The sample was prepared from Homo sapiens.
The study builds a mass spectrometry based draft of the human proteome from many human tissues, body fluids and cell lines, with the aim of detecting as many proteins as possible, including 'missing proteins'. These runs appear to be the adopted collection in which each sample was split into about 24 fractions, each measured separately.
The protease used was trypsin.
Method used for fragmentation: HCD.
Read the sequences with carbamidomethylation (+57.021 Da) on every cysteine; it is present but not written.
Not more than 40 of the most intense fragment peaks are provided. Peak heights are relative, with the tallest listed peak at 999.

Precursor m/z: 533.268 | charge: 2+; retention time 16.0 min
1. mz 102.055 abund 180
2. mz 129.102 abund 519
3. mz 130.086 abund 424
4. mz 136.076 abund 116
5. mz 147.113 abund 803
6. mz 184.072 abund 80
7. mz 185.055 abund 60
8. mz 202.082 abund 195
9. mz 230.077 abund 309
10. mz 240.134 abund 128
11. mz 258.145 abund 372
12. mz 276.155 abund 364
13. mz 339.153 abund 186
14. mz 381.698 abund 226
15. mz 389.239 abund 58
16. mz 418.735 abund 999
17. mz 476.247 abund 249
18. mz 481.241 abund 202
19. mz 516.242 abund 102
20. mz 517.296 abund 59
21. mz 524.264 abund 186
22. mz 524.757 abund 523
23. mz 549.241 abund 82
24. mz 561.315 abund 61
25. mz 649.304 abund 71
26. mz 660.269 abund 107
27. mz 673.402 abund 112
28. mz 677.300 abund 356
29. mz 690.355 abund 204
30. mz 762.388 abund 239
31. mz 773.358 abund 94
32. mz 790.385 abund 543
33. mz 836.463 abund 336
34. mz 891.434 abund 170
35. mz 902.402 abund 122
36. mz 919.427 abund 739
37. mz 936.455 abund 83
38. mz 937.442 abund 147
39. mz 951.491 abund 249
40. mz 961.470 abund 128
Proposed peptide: NDYRQLEK
Estimated probability: 99%
Close rivals: none
Molecular formula: C45H72N14O16; Calculated monoisotopic mass: 1064.5251 Da; Bonds covered: 7 of 7
Assigned peaks: 102.055 = imm(E) | 129.102 = y1-H2O | 130.086 = y1-NH3 | 136.076 = imm(Y) | 147.113 = y1 | 202.082 = a2 | 230.077 = b2 | 258.145 = y2-H2O | 276.155 = y2 | 339.153 = b5 2+ | 389.239 = y3 | 418.735 = y6 2+ | 476.247 = y7 2+ | 517.296 = y4 | 524.264 = p-H2O 2+ | 524.757 = p-NH3 2+ | 549.241 = b4 | 561.315 = YRQL internal | 649.304 = a5 | 660.269 = b5-NH3 | 673.402 = y5 | 677.300 = b5 | 762.388 = a6 | 773.358 = b6-NH3 | 790.385 = b6 | 836.463 = y6 | 891.434 = a7 | 902.402 = b7-NH3 | 919.427 = b7 | 951.491 = y7